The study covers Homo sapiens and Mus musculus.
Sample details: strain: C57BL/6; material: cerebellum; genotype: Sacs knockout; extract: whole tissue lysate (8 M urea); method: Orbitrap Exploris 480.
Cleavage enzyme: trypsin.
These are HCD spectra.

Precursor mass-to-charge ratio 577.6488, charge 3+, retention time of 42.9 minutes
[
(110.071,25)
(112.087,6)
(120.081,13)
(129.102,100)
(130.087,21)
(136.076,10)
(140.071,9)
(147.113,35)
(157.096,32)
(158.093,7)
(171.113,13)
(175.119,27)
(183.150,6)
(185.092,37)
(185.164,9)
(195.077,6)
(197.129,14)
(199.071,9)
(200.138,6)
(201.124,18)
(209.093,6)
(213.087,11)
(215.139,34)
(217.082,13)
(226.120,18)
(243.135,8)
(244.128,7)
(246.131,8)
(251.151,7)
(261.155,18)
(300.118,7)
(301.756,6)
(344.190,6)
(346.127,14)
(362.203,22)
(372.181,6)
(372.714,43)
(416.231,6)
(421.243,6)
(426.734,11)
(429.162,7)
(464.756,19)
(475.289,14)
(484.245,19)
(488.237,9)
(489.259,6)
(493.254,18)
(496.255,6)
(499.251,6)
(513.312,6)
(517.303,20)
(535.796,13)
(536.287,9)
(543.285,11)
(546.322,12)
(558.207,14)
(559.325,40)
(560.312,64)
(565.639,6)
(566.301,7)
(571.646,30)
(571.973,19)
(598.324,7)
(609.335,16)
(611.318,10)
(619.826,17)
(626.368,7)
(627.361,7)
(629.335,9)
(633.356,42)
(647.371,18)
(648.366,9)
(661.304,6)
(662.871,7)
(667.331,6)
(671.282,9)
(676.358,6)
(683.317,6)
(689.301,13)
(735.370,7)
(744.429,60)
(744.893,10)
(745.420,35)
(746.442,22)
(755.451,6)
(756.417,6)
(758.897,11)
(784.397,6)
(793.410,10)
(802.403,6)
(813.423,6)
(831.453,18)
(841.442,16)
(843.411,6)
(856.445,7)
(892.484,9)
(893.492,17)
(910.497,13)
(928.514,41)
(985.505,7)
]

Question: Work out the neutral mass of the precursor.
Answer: 1729.925 Da [(m/z − 1.00728) × 3].

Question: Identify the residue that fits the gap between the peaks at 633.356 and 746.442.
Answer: The separation is 113.086, consistent with leucine or isoleucine (L/I) at residue mass 113.084.

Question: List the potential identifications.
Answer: ELDRLKDDLGTITNK
Estimated probability: 99%

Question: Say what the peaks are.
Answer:
- imm R-NH3, 112.087
- y1-H2O, 129.102
- y1-NH3, 130.087
- y1, 147.113
- a2, 215.139
- b2, 243.135
- y2-NH3, 244.128
- y2, 261.155
- y3-H2O, 344.190
- y3, 362.203
- b7-H2O++, 426.734
- y4, 475.289
- b8-H2O++, 484.245
- b8++, 493.254
- b4-H2O, 496.255
- int. DRLK, 513.312
- p-H2O+++, 571.646
- p-NH3+++, 571.973
- y11++, 609.335
- b11-H2O++, 619.826
- y6, 633.356
- b12-H2O++, 676.358
- y13++, 744.893
- y7, 746.442
- b6, 755.451
- b14-NH3++, 784.397
- b8, 985.505